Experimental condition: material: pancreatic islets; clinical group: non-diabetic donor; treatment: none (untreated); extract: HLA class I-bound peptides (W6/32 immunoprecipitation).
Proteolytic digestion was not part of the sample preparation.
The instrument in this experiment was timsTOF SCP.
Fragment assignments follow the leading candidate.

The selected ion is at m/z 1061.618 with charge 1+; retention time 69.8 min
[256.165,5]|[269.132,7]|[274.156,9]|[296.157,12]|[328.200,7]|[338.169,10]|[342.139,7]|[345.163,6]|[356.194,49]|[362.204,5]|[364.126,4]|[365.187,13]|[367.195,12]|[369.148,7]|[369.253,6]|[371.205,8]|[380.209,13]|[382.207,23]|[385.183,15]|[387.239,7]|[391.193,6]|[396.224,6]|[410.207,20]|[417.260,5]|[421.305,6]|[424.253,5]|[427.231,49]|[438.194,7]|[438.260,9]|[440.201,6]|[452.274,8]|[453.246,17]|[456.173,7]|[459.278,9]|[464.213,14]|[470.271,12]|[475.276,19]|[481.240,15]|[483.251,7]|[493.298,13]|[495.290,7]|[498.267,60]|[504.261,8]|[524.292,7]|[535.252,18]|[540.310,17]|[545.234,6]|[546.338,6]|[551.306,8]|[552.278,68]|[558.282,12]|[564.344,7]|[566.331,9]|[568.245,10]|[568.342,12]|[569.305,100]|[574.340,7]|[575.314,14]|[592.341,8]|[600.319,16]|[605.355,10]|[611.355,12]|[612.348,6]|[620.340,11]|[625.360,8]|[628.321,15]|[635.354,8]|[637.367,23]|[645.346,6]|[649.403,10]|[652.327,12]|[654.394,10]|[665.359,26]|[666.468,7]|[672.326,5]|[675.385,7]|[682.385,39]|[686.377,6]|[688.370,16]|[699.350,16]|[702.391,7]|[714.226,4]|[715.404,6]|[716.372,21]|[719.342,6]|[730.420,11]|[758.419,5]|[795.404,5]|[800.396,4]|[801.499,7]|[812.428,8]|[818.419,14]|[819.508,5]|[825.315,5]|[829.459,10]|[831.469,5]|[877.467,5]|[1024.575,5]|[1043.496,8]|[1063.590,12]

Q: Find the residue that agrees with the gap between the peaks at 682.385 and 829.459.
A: Difference 147.074, in line with phenylalanine (F) (residue mass 147.068).

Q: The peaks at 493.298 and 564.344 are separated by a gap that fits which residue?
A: Subtraction gives 71.046, which matches the residue mass of alanine (A) (71.037).

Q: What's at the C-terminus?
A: Leucine or isoleucine (L/I)

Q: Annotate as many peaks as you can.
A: {"380.209": "y_3 +FTI", "493.298": "y_4 +L", "564.344": "y_5 +A", "635.354": "y_6 +A", "819.508": "y_8 +IA", "356.194": "b_3 +NQI", "427.231": "b_4 +A", "498.267": "b_5 +A", "569.305": "b_6 +A", "682.385": "b_7 +L", "829.459": "b_8 +F", "362.204": "y_3-H2O", "546.338": "y_5-H2O", "801.499": "y_8-H2O", "481.240": "b_5-NH3", "551.306": "b_6-H2O", "552.278": "b_6-NH3", "665.359": "b_7-NH3", "812.428": "b_8-NH3", "328.200": "a_3", "470.271": "a_5", "654.394": "a_7", "256.165": "internal IAA"}

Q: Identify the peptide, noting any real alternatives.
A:
* NQIAAALFTI [99%]